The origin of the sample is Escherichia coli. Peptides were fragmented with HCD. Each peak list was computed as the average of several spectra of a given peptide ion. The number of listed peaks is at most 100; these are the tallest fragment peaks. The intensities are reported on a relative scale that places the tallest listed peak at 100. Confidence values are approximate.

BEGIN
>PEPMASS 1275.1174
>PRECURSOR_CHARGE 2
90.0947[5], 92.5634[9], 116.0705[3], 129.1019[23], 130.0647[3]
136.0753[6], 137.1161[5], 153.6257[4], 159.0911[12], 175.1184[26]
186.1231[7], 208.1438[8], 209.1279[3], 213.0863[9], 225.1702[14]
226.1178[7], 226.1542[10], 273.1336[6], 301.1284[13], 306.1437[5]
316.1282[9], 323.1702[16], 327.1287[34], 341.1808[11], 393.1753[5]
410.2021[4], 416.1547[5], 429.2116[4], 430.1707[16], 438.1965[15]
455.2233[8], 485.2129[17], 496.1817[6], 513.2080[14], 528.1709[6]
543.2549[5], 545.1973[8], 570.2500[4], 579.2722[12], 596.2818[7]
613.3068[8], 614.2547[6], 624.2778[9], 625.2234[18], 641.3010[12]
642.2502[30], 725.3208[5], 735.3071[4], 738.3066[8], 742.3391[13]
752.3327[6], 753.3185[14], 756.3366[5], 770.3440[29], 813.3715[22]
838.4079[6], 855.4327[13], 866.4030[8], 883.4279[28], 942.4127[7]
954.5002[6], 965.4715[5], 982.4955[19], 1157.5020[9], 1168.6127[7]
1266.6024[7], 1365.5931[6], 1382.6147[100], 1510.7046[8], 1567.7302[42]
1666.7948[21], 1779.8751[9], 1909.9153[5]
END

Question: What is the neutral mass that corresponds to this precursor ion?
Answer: Mass (neutral) 2548.220 Da, computed as (m/z − 1.00728) × 2.

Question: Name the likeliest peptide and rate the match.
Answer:
1. KPDNWEIVGKPQSQEAYGCMLR: 99%

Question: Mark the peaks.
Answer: 136.08: immonium Y; 159.09: immonium W; 175.12: y1; 186.12: int. GK; 208.14: b2-H2O; 209.13: b2-NH3; 213.09: int. PD; 226.12: int. PQ; 226.15: b2; 273.13: int. NW-CO; 301.13: int. NW; 316.13: int. WE; 323.17: b3-H2O; 327.13: int. PDN; 341.18: b3; 416.15: int. DNW; 429.21: int. WEI; 430.17: int. NWE; 438.20: b4-NH3; 455.22: b4; 513.21: int. PDNW; 543.25: int. NWEI; 545.20: int. DNWE; 570.25: int. PQSQE; 579.27: y5; 613.31: a5; 624.28: b5-NH3; 641.30: b5; 642.25: int. PDNWE; 742.34: y6; 752.33: b6-H2O; 753.32: b6-NH3; 770.34: b6; 813.37: y7; 855.43: a7; 866.40: b7-NH3; 883.43: b7; 942.41: y8; 954.50: a8; 965.47: b8-NH3; 982.50: b8; 1157.50: y10; 1266.60: precursor-NH3^2+; 1365.59: y12-NH3; 1382.61: y12; 1510.70: y13; 1567.73: y14; 1666.79: y15; 1779.88: y16

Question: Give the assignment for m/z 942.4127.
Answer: m/z 942.4127 is labelled y8, which refers to the last 8 residues (EAYGCMLR), charge 1+.